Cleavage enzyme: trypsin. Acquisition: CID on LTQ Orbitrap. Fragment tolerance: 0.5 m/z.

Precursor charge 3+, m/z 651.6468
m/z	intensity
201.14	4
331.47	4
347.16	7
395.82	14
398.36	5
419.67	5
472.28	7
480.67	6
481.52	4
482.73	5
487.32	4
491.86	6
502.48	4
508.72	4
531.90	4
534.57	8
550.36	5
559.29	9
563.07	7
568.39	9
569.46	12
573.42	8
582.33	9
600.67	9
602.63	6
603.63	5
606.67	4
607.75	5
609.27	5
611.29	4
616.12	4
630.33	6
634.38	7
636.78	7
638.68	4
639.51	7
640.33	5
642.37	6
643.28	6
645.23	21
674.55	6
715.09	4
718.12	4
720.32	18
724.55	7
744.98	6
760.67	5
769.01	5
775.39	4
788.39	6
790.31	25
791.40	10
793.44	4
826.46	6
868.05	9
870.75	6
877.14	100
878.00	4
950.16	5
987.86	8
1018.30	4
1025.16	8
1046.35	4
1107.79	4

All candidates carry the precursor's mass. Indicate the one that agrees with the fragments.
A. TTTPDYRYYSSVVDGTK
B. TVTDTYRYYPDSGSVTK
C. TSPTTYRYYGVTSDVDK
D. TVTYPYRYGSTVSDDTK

The answer is TVTDTYRYYPDSGSVTK, option B. How many b and y ions match? 2 for A, 13 for B, 4 for C and 5 for D.

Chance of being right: 0.99
What each peak is: b2 201.14, y8 2+ 395.82, b9 2+ 582.33, y11 2+ 636.78, y13 2+ 769.01, y8 790.31, y8 M+1 791.40, y14 2+ 826.46, y15-H2O 2+ 868.05, y15 2+ 877.14